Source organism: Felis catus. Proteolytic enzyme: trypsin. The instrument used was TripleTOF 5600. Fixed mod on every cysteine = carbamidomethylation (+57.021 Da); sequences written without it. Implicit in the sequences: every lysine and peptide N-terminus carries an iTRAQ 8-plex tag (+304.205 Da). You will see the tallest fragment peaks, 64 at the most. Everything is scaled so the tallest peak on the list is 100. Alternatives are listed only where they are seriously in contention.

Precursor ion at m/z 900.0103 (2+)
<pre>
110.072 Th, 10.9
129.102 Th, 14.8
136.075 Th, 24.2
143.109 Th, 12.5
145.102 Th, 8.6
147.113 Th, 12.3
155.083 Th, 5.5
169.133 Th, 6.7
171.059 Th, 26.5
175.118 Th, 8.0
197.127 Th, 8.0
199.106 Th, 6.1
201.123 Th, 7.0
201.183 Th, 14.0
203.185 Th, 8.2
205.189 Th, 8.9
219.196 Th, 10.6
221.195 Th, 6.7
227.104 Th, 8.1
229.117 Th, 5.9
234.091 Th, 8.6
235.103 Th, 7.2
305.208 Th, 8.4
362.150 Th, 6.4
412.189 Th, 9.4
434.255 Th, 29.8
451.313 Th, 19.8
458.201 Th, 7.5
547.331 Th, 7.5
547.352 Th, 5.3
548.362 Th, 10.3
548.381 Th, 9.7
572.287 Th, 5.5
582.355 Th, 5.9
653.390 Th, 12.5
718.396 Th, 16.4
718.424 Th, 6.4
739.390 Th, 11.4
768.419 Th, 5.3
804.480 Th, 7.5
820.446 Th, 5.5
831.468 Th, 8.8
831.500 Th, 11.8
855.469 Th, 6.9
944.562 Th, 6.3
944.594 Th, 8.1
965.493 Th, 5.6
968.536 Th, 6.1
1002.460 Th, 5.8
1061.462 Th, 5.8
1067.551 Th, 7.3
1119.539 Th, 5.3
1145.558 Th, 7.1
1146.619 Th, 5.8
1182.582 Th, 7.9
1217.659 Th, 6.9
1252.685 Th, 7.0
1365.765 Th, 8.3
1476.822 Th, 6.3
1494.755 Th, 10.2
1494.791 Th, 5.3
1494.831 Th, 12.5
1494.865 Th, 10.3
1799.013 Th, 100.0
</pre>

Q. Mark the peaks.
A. 451.313: y1 +K; 582.355: y2 +M; 653.390: y3 +A; 768.419: y4 +D; 855.469: y5 +S; 968.536: y6 +I; 1252.685: y9 +GNI; 1365.765: y10 +I; 434.255: b1 +E; 547.331: b2 +I; 718.396: b4 +GN; 831.500: b5 +I; 944.562: b6 +I; 1146.619: b8 +SD; 1217.659: b9 +A; 1799.013: precursor; 305.208: tag ion

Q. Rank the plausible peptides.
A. EIGNIISDAMK, almost certain